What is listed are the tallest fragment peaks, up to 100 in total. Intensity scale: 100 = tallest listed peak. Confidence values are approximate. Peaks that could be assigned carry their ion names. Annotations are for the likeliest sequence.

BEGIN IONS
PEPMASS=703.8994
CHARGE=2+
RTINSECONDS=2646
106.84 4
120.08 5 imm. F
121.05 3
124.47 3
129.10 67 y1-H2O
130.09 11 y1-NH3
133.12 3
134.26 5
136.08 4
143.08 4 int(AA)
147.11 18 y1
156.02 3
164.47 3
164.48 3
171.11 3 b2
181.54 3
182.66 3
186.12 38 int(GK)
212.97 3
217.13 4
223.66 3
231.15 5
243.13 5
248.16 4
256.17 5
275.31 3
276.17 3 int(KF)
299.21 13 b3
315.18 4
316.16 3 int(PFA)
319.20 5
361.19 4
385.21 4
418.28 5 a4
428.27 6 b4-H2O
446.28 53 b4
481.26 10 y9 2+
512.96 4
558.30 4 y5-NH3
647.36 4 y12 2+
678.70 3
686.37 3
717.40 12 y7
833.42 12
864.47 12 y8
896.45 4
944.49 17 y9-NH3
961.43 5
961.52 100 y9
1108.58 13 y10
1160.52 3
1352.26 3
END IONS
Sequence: IGKFPFAANSRAK, high
Chemical formula: C65H103N19O16
Mass error: +0.9 ppm
Matched intensity: 77%
Bonds covered: 7 of 12
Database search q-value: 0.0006
Protein match: Dihydrolipoyl dehydrogenase, mitochondrial (Dld, O08749)
Organism: Mus musculus

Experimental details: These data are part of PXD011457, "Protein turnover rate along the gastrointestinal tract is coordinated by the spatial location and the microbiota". Origin (species): Mus musculus. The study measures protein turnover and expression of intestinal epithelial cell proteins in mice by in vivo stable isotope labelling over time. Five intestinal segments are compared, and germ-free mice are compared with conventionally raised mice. Sample conditions: fraction: SAX fraction pH 11. The protease here was trypsin. MS/MS fragmentation: HCD.